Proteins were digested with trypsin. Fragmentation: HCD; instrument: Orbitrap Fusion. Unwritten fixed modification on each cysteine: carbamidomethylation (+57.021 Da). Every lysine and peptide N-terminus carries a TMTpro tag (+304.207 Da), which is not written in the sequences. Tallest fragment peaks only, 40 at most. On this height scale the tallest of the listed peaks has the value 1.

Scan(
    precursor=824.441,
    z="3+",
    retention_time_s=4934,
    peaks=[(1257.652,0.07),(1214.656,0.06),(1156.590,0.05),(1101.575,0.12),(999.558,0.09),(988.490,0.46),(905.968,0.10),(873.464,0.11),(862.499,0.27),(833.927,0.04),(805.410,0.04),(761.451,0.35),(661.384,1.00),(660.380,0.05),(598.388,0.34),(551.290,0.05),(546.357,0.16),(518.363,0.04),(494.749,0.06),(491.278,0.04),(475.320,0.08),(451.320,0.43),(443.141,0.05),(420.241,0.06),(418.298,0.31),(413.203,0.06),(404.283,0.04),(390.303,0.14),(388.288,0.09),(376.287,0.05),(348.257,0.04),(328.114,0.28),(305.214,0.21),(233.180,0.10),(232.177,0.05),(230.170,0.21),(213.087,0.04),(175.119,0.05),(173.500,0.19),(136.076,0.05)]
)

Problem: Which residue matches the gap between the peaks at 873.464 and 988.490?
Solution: Gap: 115.026 | Match: aspartate (D) | Residue mass: 115.027

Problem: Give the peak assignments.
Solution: [(451.320, "y1 +K"), (598.388, "y2 +F"), (761.451, "y3 +Y"), (862.499, "y4 +T"), (999.558, "y5 +H"), (1257.652, "y8 +GSN"), (905.968, "y13²⁺"), (418.298, "b1 +I"), (475.320, "b2 +G"), (546.357, "b3 +A"), (661.384, "b4 +D"), (873.464, "b6 +PD"), (988.490, "b7 +D"), (1101.575, "b8 +I"), (1214.656, "b9 +L"), (805.410, "b13²⁺"), (491.278, "y5-H2O²⁺"), (390.303, "a1"), (518.363, "a3"), (213.087, "int. DP"), (328.114, "int. DPD"), (443.141, "int. DPDD"), (136.076, "immonium Y"), (305.214, "intact tag")]

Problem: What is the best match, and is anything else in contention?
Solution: IGADPDDILGSNHTYFK
P(correct): 0.99

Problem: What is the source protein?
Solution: Voltage-gated potassium channel KCNC3 (Kcnc3, Q01956), residues 473 to 489.

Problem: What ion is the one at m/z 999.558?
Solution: Ion: y5. m/z: 999.558. Corresponds to the last 5 residues (HTYFK), charge 1+.